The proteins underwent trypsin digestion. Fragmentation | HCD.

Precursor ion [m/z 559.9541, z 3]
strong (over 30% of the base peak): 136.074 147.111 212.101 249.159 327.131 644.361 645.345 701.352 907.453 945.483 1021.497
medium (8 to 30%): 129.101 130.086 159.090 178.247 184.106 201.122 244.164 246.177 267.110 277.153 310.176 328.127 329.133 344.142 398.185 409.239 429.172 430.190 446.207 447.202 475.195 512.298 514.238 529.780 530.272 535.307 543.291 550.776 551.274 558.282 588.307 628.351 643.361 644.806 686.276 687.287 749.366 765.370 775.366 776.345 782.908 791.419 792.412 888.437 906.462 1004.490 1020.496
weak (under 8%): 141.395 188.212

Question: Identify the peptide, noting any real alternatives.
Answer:
* LYLDDLGLHNDVYK (99%)

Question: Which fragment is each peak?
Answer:
ion	m/z
y1	147.111
y2	310.176
y3	409.239
y6	775.366
y7	888.437
y8	945.483
y9^2+	529.780
y11^2+	644.806
y12^2+	701.352
b2	277.153
y1-H2O	129.101
y1-NH3	130.086
a2	249.159
int LDD	344.142
immonium Y	136.074

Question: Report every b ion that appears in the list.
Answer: b2.